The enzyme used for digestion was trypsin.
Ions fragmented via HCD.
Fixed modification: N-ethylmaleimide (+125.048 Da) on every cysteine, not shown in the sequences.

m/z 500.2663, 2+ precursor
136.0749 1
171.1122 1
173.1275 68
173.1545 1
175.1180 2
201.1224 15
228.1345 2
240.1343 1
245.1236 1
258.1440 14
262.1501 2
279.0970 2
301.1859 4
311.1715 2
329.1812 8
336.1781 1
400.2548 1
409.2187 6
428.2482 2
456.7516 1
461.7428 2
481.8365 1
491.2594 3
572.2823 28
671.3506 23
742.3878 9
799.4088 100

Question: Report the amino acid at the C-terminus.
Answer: Arginine (R).

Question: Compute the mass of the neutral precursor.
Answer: 998.518 Da, found by subtracting 1.00728 from the m/z and multiplying the difference by 2.

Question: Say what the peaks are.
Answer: y1 = 175.1180, y2 = 262.1501, y3 = 409.2187, y4 = 572.2823, y5 = 671.3506, y5^2 = 336.1781, y6 = 742.3878, y7 = 799.4088, y8^2 = 456.7516, b2 = 201.1224, b3 = 258.1440, b4 = 329.1812, b5 = 428.2482, y2-17 = 245.1236, b3-18 = 240.1343, b4-18 = 311.1715, a2 = 173.1275, a4 = 301.1859, a5 = 400.2548, parent-18^2 = 491.2594, internal-LG = 171.1122, internal-GAV = 228.1345, imm. Y = 136.0749

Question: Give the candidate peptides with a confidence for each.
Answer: SLGAVYFSR 99%